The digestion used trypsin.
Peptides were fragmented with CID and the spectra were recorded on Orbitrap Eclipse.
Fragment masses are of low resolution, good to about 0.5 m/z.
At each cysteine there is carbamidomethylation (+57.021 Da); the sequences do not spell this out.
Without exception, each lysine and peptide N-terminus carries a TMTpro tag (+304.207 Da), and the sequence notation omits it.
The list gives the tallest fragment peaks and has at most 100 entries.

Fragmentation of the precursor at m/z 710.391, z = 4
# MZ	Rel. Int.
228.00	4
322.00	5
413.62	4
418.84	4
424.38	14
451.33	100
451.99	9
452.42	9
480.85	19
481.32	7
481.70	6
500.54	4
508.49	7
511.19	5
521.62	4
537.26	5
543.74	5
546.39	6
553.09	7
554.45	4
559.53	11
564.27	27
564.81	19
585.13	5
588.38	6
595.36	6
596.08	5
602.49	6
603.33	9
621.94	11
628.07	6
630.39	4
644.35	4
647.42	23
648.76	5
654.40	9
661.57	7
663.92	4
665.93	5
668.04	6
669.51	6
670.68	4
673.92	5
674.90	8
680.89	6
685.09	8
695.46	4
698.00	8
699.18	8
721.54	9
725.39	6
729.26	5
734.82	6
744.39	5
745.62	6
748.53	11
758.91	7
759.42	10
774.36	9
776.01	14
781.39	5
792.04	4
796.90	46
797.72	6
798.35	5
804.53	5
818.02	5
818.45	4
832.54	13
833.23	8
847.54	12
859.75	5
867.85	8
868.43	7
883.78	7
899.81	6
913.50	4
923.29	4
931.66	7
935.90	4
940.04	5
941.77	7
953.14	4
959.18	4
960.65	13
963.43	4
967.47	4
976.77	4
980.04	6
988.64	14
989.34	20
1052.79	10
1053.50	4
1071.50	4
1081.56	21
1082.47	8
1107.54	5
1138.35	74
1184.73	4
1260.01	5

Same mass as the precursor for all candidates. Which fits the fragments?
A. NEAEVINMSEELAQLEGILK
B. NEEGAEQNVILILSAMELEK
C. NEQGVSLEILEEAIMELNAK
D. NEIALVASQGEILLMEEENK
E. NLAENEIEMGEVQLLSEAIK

It's A: NEAEVINMSEELAQLEGILK. For the b and y ions, the match counts are 12 for A, 7 for B, 7 for C, 5 for D and 5 for E.

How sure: confident, 99%
Fragment annotation:
  451.33 y1+
  564.27 y2+
  748.53 b4+
  774.36 y11++
  776.01 b11++
  832.54 b12++
  847.54 b5+
  960.65 b6+
  976.77 y6+
  988.64 b15++
  1081.56 b17++
  1138.35 b18++